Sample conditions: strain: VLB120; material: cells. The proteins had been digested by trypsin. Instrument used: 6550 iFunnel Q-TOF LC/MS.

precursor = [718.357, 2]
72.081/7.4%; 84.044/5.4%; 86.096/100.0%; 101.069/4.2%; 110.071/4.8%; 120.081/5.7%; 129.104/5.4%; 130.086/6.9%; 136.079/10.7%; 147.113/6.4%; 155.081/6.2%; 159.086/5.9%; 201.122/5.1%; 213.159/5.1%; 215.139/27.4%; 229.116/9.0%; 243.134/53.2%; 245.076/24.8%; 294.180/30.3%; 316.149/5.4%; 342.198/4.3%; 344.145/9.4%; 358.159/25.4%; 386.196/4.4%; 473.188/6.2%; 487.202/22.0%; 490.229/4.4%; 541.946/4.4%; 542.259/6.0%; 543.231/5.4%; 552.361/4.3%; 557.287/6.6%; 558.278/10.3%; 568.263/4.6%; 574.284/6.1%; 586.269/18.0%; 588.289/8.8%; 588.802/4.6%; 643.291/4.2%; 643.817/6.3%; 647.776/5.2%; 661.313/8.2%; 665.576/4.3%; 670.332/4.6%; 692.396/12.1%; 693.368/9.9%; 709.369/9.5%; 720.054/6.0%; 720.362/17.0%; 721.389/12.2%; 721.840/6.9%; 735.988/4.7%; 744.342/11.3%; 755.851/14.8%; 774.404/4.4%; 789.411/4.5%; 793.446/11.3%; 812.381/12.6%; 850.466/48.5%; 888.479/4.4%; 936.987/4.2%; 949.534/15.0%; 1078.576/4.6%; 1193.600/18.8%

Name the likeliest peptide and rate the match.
{"LEDEVGTGDLIFK": "strong"}

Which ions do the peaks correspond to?
  72.081 imm V
  84.044 imm E-H2O
  86.096 imm L/I
  120.081 imm F
  129.104 y1-H2O
  130.086 y1-NH3
  147.113 y1
  201.122 internal-EV-CO
  215.139 a2
  229.116 internal-EV
  243.134 b2
  245.076 internal-ED
  294.180 y2
  344.145 internal-DEV
  358.159 b3
  473.188 internal-EDEV
  487.202 b4
  558.278 a5
  568.263 b5-H2O
  586.269 b5
  643.291 b6
  692.396 y6
  709.369 precursor-H2O++
  744.342 b7
  793.446 y7
  850.466 y8
  949.534 y9
  1078.576 y10
  1193.600 y11